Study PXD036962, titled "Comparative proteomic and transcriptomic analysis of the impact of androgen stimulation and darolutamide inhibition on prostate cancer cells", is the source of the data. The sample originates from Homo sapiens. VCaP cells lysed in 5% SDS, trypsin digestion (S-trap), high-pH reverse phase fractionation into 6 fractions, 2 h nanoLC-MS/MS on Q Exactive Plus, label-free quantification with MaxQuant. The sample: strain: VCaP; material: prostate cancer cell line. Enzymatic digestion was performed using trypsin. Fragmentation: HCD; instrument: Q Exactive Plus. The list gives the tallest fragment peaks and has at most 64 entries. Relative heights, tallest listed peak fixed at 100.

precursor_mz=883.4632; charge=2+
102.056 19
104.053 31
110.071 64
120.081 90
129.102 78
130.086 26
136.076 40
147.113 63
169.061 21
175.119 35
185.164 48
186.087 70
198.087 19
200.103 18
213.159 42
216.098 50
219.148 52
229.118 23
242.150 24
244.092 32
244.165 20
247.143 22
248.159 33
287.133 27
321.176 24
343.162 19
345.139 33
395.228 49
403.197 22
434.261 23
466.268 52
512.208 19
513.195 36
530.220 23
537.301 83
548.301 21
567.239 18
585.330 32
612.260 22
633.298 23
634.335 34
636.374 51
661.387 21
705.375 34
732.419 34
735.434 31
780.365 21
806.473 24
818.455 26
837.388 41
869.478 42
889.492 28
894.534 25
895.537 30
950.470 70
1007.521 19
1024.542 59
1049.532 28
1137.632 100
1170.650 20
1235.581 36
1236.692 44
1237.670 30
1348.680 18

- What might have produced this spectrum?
  ANTNEVLW(+31.99)AVVAAFTK, probability 90%

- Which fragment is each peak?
  1137.63 is y(10), 120.08 is immonium F, 537.30 is y(5), 129.10 is y(1)-H2O, 186.09 is b(2), 147.11 is y(1), 1024.54 is y(9), 466.27 is y(4), 636.37 is y(6), 216.10 is internal NT, 395.23 is y(3), 185.16 is internal VL-CO, 1236.69 is y(11), 213.16 is internal VL, 513.20 is b(5)-NH3, 248.16 is y(2), 345.14 is internal TNE, 244.09 is internal NE, 735.43 is y(7), 287.13 is b(3), 130.09 is y(1)-NH3, 242.15 is internal VAA, 806.47 is y(8), 229.12 is internal EV, 530.22 is b(5), 612.26 is b(6)-NH3, 403.20 is internal LW(+31.99)A, 169.06 is b(2)-NH3, 1007.52 is y(9)-NH3, 512.21 is b(5)-H2O, 343.16 is internal NEV, 198.09 is internal NT-H2O, 102.06 is immonium E

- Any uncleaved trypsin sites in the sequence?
  None.

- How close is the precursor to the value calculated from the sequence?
  By calculation the m/z is 883.4596, which means an error of +4.1 ppm.

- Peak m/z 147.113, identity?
  m/z 147.113 represents y(1), namely the last residue (K), charge 1+.